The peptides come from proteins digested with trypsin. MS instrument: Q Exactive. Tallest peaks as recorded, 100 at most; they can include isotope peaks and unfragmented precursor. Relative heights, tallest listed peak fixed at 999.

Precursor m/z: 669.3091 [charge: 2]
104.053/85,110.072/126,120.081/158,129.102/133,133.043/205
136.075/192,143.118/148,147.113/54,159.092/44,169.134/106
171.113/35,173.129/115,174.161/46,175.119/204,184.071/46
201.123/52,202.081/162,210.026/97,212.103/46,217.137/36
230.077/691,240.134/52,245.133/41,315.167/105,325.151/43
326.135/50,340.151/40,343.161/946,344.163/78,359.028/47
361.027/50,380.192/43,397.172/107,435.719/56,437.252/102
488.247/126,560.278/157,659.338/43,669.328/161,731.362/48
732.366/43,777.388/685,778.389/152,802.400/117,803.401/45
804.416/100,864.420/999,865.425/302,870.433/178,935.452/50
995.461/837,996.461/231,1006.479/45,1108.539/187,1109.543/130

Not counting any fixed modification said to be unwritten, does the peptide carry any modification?
No reportable modification.

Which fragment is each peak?
mz,ion
104.053,immonium M
136.075,immonium Y
175.119,y1
202.081,a2
212.103,PN internal
217.137,LM-CO internal
230.077,b2
245.133,LM internal
315.167,a3
325.151,b3-H2O
326.135,b3-NH3
343.161,b3
344.163,b3 M+1
380.192,y6-H2O^2+
437.252,y3
777.388,y6
778.389,y6 M+1
864.420,y7
865.425,y7 M+1
995.461,y8
996.461,y8 M+1
1108.539,y9
1109.543,y9 M+1

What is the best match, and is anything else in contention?
NDLMSPNEYVR - 99%

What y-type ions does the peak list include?
y1, y3, y6, y7, y8 and y9.

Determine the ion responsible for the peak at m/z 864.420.
m/z 864.420, ion y7, the last 7 residues (SPNEYVR), charge 1+.

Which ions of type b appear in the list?
b2 and b3.

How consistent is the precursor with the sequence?
m/z (calc) = 669.3114; error = -3.4 ppm.